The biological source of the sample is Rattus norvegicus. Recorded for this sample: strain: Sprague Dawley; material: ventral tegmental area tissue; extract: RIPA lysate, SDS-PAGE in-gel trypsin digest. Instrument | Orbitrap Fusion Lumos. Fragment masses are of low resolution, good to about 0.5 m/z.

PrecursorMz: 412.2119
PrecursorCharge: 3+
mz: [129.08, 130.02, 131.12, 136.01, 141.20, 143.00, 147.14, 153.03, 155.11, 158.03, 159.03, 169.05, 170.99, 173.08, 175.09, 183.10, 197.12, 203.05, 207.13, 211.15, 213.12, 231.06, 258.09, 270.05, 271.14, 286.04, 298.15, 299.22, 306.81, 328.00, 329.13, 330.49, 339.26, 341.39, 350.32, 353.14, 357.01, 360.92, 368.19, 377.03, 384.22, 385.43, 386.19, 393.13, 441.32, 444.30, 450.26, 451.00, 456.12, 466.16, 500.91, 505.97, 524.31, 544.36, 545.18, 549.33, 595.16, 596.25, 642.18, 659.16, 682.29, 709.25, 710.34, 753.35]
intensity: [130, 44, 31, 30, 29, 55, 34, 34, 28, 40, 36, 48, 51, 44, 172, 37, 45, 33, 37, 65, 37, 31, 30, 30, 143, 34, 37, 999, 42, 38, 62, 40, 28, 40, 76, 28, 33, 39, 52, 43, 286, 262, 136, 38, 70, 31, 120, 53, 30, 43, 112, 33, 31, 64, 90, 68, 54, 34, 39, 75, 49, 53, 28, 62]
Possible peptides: {"M(+15.99)STEASARPLR": 0.99}
Modified residues: oxidation on M1
Elemental formula: C49H87N17O18S
Bonds covered: 3 of 10
Protein match: Dynactin subunit 1 (Dctn1, P28023)
Residues: 18-28
Organism: Rattus norvegicus
Measured neutral mass: 1233.614 Da
What each peak is: y1 at 175.09; a2 at 207.13; y2-NH3 or y4(2+) at 271.14; y8(2+) at 450.26; y9(2+) at 500.91